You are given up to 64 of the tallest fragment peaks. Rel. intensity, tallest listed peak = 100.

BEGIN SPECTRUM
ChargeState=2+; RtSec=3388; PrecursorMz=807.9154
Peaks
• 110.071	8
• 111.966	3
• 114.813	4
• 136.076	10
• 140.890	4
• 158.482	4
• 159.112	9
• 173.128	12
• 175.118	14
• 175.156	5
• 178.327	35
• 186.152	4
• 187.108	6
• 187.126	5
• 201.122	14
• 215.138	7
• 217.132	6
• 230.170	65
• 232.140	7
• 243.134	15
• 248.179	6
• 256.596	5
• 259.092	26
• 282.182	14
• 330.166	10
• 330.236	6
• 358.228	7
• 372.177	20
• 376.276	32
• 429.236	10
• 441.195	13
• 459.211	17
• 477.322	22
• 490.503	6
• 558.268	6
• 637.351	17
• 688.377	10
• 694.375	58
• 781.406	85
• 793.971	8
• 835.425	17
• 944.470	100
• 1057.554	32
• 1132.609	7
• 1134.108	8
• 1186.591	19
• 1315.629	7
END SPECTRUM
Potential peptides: {"VSLEEIYSGC[Carbamidomethyl]TK[TMT6plex]": "very high"}
Theoretical neutral mass: 1613.8174 Da; Error: -0.7 ppm; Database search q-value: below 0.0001; Order not fixed by the main ion series: V1-S2
Assigned peaks:
136.076: imm(Y)
159.112: a2+
173.128: int SL-CO
187.108: b2+
201.122: int SL
215.138: int LE-CO
230.170: tag ion
243.134: int LE
259.092: int EE
282.182: b3-H2O+
330.166: int SLE
372.177: int LEE
376.276: y1+
429.236: b4+
459.211: int SLEE
477.322: y2+
637.351: y3+
694.375: y4+
781.406: y5+
944.470: y6+
1057.554: y7+
1186.591: y8+
1315.629: y9+

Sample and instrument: Sample species: Homo sapiens. Sample conditions: material: cultured cells. Cleavage enzyme: trypsin. Data were collected with HCD fragmentation on Orbitrap Fusion Lumos.